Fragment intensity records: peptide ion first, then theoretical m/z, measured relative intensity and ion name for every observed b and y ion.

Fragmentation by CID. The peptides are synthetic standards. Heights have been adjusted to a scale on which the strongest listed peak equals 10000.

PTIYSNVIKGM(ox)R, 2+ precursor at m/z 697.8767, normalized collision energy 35
312.192/1571 b3
322.154/414 y2
360.215/184 y6^2
379.176/4373 y3
417.237/240 y7^2
475.255/1588 b4
507.271/4358 y4
537.303/652 b10^2
542.284/2294 y9^2
562.287/803 b5
598.826/10000 y10^2
620.355/6743 y5
649.350/8164 y11^2
676.330/2798 b6
719.423/1947 y6
775.398/2683 b7
833.466/3340 y7
888.483/1754 b8
920.498/6831 y8
1016.578/1519 b9
1073.599/564 b10
1083.562/6328 y9
1196.646/1515 y10
1220.634/1818 b11

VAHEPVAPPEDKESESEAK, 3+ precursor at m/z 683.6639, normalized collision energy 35
217.616/19 y4^2
218.150/257 y2
219.111/148 b4^2
282.137/30 y5^2
308.172/869 b3
317.171/43 b6^2
347.193/50 y3
390.175/40 y7^2
401.216/80 b8^2
434.225/387 y4
437.214/1936 b4
454.222/367 y8^2
511.735/461 y9^2
514.264/161 b10^2
534.267/376 b5
563.267/168 y5
576.257/111 y10^2
624.783/417 y11^2
633.336/323 b6
650.299/1195 y6
673.310/3472 y12^2
700.346/114 b13^2
704.373/1387 b7
708.828/997 y13^2
743.862/52 b14^2
758.362/189 y14^2
779.342/667 y7
801.425/101 b8
806.889/10000 y15^2
851.900/54 b16^2
871.410/1561 y16^2
898.478/77 b9
907.437/422 y8
939.939/349 y17^2
951.939/221 b18^2
975.458/49 y18^2
1022.464/152 y9
1027.521/315 b10
1142.548/180 b11
1151.506/68 y10
1248.559/274 y11
1270.643/53 b12
1345.612/302 y12
1399.685/4 b13
1416.649/44 y13
1486.717/8 b14
1612.770/18 y15

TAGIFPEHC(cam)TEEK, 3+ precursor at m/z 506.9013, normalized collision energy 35
147.113/11 y1
173.092/1014 b2
203.103/12 y3^2
230.114/266 b3
253.626/7 y4^2
276.155/224 y2
333.642/17 y5^2
343.198/455 b4
402.171/119 y6^2
405.198/38 y3
466.693/40 y7^2
490.266/144 b5
506.246/10 y4
515.219/440 y8^2
557.753/63 b10^2
587.319/11 b6
588.753/2161 y9^2
622.274/283 b11^2
645.295/602 y10^2
666.276/70 y5
673.806/10000 y11^2
686.796/101 b12^2
709.324/901 y12^2
716.361/21 b7
803.335/47 y6
932.378/10 y7
1029.431/129 y8
1114.499/6 b10

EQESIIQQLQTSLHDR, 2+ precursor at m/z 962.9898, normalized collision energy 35
290.146/563 y2
387.151/405 b3
427.205/3142 y3
474.183/252 b4
485.259/66 y8^2
540.289/2247 y4
549.289/129 y9^2
587.267/898 b5
613.318/261 y10^2
627.321/4985 y5
669.860/602 y11^2
700.351/1181 b6
726.402/748 y12^2
728.369/7681 y6
769.918/3420 y13^2
818.420/58 b14^2
828.410/875 b7
834.439/2520 y14^2
856.427/7583 y7
898.469/1328 y15^2
956.468/97 b8
969.511/3606 y8
1069.552/1523 b9
1097.570/6265 y9
1197.611/1198 b10
1225.628/10000 y10
1298.659/774 b11
1338.712/7251 y11
1385.691/226 b12
1451.797/682 y12
1498.775/323 b13
1538.828/697 y13
1635.834/1207 b14
1667.871/290 y14
1750.861/1050 b15

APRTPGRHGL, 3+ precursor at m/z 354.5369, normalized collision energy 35
132.102/316 y1
163.103/8 b3^2
169.097/82 b2
189.123/909 y2
213.627/183 b4^2
262.153/174 b5^2
270.156/42 y5^2
290.664/45 b6^2
318.682/1006 y6^2
325.198/976 b3
326.182/281 y3
368.714/903 b7^2
369.206/280 y7^2
426.246/558 b4
437.244/2017 b8^2
447.257/1237 y8^2
465.754/4851 b9^2
482.283/108 y4
495.783/10000 y9^2
523.299/177 b5
539.305/462 y5
580.320/47 b6
636.358/219 y6
736.421/175 b7
737.405/86 y7

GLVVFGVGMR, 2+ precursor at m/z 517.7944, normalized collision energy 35
171.113/804 b2
175.119/815 y1
260.139/209 y5^2
270.181/4292 b3
306.159/1948 y2
363.181/4541 y3
369.250/4971 b4
383.207/1702 y7^2
432.742/4717 y8^2
462.249/1726 y4
489.284/2915 y9^2
519.271/12 y5
573.340/1467 b6
666.339/10000 y6
672.408/4060 b7
729.429/1958 b8
765.408/6509 y7
860.470/1168 b9
864.476/1731 y8
977.560/19 y9

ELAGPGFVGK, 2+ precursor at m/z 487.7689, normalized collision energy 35
147.113/204 y1
204.134/4648 y2
243.134/1232 b2
303.203/6445 y3
314.171/607 b3
331.187/840 y7^2
366.706/8052 y8^2
371.193/209 b4
423.248/114 y9^2
450.271/1978 y4
468.245/7 b5
507.293/2510 y5
525.267/64 b6
604.345/8418 y6
661.367/10000 y7
672.335/279 b7
732.404/5181 y8
771.404/492 b8
828.425/83 b9
845.488/32 y9

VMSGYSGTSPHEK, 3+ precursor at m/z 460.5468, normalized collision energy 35
147.113/12 y1
207.111/3 y3^2
231.116/729 b2
255.637/34 y4^2
276.155/50 y2
299.153/51 y5^2
318.148/69 b3
349.677/40 y6^2
375.170/10 b4
378.188/185 y7^2
413.214/52 y3
421.704/160 y8^2
503.235/122 y9^2
510.267/147 y4
531.746/209 y10^2
538.233/32 b5
552.743/29 b11^2
575.262/10000 y11^2
597.299/118 y5
617.264/40 b12^2
625.265/14 b6
640.782/1166 y12^2
682.286/9 b7
698.347/42 y6
755.368/83 y7
783.334/10 b8
842.400/100 y8
870.366/2 b9
1005.464/3 y9
1062.485/1 y10

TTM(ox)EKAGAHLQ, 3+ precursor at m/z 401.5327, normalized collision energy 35
147.076/919 y1
199.113/283 y3^2
203.103/828 b2
260.160/662 y2
263.143/131 y5^2
298.661/845 y6^2
304.141/336 b5^2
339.660/1028 b6^2
350.138/127 b3
362.709/236 y7^2
368.171/1671 b7^2
427.230/715 y8^2
472.219/973 b9^2
479.181/349 b4
500.748/10000 y9^2
525.278/897 y5
528.761/2571 b10^2
551.271/4414 y10^2
596.315/444 y6
607.276/142 b5
678.313/5 b6
724.410/59 y7
735.334/22 b7
806.371/14 b8
853.453/35 y8
943.430/7 b9

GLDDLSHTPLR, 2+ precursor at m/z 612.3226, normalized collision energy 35
171.113/4 b2
175.119/213 y1
286.140/574 b3
288.203/181 y2
312.185/416 y5^2
355.701/472 y6^2
385.256/5474 y3
401.167/1570 b4
412.243/1371 y7^2
420.198/4 b8^2
469.756/2893 y8^2
486.303/6460 y4
514.251/981 b5
525.267/23 b10^2
527.270/4136 y9^2
583.812/694 y10^2
601.283/374 b6
623.362/4585 y5
710.394/10000 y6
738.342/2372 b7
823.478/2059 y7
839.389/3989 b8
936.442/53 b9
938.505/847 y8
1049.526/930 b10
1053.532/1444 y9

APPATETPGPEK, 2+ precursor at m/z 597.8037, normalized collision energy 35
169.097/328 b2
266.150/869 b3
276.155/378 y2
314.669/830 y6^2
337.187/97 b4
373.208/531 y3
429.714/3738 y8^2
430.230/1295 y4
438.235/477 b5
465.232/417 y9^2
513.759/4255 y10^2
527.282/1696 y5
562.285/10000 y11^2
567.277/2522 b6
628.330/1134 y6
668.325/967 b7
757.373/715 y7
822.399/590 b9
858.420/1273 y8
919.452/922 b10
929.457/399 y9
1026.510/8564 y10
1048.495/1000 b11

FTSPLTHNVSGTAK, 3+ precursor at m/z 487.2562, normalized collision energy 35
147.113/9 y1
218.150/3 y2
232.129/56 y5^2
249.123/1080 b2
281.663/7 y6^2
319.198/86 y3
336.155/40 b3
338.685/13 y7^2
392.703/272 b7^2
407.214/34 y8^2
433.208/6 b4
449.725/30 b8^2
457.738/124 y9^2
463.251/246 y5
499.259/28 b9^2
514.280/223 y10^2
546.292/6 b5
562.320/133 y6
562.807/2201 y11^2
571.285/5 b11^2
606.323/10000 y12^2
647.340/13 b6
656.846/1178 y13^2
657.328/1178 b13^2
676.362/95 y7
784.399/4 b7
813.421/26 y8
898.442/5 b8
914.469/40 y9
1027.553/9 y10